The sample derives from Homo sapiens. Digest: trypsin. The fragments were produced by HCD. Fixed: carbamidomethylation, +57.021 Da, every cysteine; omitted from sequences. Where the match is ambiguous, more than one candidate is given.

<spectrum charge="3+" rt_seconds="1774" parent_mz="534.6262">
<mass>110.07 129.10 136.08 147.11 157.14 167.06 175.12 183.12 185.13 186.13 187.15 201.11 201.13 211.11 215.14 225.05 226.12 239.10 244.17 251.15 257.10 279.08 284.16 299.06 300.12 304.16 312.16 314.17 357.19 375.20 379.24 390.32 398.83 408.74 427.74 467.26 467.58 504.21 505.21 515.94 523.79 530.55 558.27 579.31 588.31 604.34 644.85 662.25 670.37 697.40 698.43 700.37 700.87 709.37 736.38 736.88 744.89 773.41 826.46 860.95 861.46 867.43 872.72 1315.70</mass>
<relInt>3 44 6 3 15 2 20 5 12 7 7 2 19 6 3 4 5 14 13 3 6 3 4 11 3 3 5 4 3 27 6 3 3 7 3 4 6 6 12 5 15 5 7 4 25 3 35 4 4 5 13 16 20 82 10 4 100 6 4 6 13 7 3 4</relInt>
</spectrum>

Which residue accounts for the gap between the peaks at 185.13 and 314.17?
Peak-to-peak difference 129.04; matches glutamate (E), residue mass 129.04.

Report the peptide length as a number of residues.
The peptide has 13 residues.

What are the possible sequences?
IAELETEKRDLER
Match confidence: 0.99
Also possible: nothing close

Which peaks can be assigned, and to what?
157.14 a2
175.12 y1
185.13 b2
304.16 y2
314.17 b3
408.74 y6++
523.79 y8++
579.31 y9-H2O++
588.31 y9++
644.85 y10++
670.37 y5-H2O
700.37 y11-H2O++
700.87 y11-NH3++
709.37 y11++
736.38 y12-NH3++
744.89 y12++

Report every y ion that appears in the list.
y1, y2, y6, y8, y9, y10, y11 and y12.

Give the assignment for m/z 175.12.
m/z 175.12, ion y1, the last residue (R), charge 1+.